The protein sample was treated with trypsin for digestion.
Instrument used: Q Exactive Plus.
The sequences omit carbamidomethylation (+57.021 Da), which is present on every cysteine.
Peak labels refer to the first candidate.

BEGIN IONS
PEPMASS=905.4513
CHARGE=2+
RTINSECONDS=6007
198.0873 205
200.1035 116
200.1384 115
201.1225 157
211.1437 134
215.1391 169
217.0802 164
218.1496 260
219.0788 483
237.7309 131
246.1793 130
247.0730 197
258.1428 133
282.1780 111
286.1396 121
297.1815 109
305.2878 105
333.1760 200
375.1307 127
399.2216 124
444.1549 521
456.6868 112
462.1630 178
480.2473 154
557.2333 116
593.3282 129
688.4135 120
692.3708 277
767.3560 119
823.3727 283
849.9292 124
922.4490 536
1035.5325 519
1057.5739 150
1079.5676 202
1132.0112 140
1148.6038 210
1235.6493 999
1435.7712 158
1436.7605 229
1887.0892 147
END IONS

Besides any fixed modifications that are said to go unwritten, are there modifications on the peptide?
No, there is none to report.

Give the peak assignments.
y2 = 218.15 | y3 = 333.18 | y4 = 480.25 | y5 = 593.33 | y7 = 823.37 | y8 = 922.45 | y9 = 1035.53 | y10 = 1148.60 | y11 = 1235.65 | y13 = 1435.77 | b2 = 247.07 | b3 = 375.13 | b4 = 462.16 | y2-H2O = 200.14 | y2-NH3 = 201.12 | b4-H2O = 444.15 | b5-H2O = 557.23 | a2 = 219.08

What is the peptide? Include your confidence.
DMQSISLLVDDLFDAK
P(correct): 0.99

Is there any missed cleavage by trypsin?
No site was missed.